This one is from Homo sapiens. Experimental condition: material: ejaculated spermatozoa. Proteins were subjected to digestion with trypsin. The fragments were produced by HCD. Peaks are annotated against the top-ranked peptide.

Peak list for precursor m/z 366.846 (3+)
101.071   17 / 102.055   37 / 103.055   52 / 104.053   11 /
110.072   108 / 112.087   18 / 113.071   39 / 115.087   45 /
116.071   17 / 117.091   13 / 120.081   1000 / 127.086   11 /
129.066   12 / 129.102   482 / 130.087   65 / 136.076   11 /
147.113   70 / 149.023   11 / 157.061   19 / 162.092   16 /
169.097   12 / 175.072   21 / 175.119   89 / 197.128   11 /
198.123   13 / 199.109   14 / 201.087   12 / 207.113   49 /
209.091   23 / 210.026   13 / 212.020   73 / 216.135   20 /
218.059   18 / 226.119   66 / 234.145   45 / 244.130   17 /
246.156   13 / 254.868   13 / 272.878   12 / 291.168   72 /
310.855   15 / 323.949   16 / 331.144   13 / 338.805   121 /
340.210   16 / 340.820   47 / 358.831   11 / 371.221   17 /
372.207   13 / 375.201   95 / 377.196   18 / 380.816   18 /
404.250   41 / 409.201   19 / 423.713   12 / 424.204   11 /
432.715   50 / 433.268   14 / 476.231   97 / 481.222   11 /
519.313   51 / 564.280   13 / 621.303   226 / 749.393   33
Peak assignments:
* 147.113 = y1
* 234.145 = y2
* 291.168 = y3
* 404.250 = y4
* 564.280 = y5
* 621.303 = y6
* 749.393 = y7
* 375.201 = y7++
* 432.715 = y8++
* 476.231 = y9++
* 129.102 = y1-H2O
* 130.087 = y1-NH3
* 216.135 = y2-H2O
* 423.713 = y8-H2O++
* 424.204 = y8-NH3++
* 207.113 = a2
* 218.059 = GC(cam) internal
* 244.130 = DK internal
* 331.144 = GC(cam)L internal
* 120.081 = immonium F
Best candidate: FSDKGC(cam)LGSK
Certainty: 99%
Cleavages seen: 9 of 9
Protein: Spermatogenesis-associated protein 31E1 (SPATA31E1, Q6ZUB1)
Taxon: Homo sapiens